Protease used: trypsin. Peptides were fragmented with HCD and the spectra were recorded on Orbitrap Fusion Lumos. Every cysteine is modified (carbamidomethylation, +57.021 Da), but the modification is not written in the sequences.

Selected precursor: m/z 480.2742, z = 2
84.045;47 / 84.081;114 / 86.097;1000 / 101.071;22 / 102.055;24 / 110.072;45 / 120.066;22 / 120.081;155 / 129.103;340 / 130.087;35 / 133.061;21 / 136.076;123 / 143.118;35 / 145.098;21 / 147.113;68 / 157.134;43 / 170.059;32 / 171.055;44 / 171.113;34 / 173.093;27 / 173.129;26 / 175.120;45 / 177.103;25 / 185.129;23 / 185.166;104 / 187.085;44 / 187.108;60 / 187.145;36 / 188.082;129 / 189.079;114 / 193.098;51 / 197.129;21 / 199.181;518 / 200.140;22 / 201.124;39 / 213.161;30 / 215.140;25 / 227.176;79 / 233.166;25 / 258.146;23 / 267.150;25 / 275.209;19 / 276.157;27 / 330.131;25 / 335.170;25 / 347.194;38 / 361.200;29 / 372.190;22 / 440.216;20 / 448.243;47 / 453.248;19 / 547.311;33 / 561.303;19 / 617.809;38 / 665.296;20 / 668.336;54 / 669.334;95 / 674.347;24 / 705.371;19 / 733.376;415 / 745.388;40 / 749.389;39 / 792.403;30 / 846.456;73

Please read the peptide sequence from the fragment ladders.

The uncharged mass of the precursor at m/z 480.2742 (2+) is 958.534 Da.

Series: y; read from: C-terminus; start: water plus a proton (19.018):
y1 147.113: +128.095 = K
y2 276.157: +129.044 = E
y3 347.194: +71.037 = A
y4 448.243: +101.049 = T
y5 547.311: +99.068 = V
y? 733.376: +186.065 = a gap that may be W, or A + D, or E + G (this step gives no order)
y? 846.456: +113.080 = L/I
Step from the final y ion to the whole peptide (MH+): 113.09 = L/I

Sequence with mass gaps: LL[186.065]VTAEK. Each L may be isoleucine.

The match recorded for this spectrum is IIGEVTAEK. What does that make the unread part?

The gap of 186.065 is GE, calculated 186.064.
Its calculated mass is 958.534 Da, and the precursor gives 958.534.

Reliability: 0.99
Fragment assignments: 84.045 -> imm(E-H2O); 84.081 -> imm(K-NH3); 86.097 -> imm(L/I); 102.055 -> imm(E); 129.103 -> y1-H2O; 130.087 -> y1-NH3; 143.118 -> internal IG-CO; 145.098 -> internal TA-CO; 147.113 -> y1; 171.113 -> internal IG; 173.093 -> internal TA; 173.129 -> internal VT-CO; 199.181 -> a2; 201.124 -> internal VT; 227.176 -> b2; 258.146 -> y2-H2O; 276.157 -> y2; 347.194 -> y3; 448.243 -> y4; 547.311 -> y5; 733.376 -> y7; 846.456 -> y8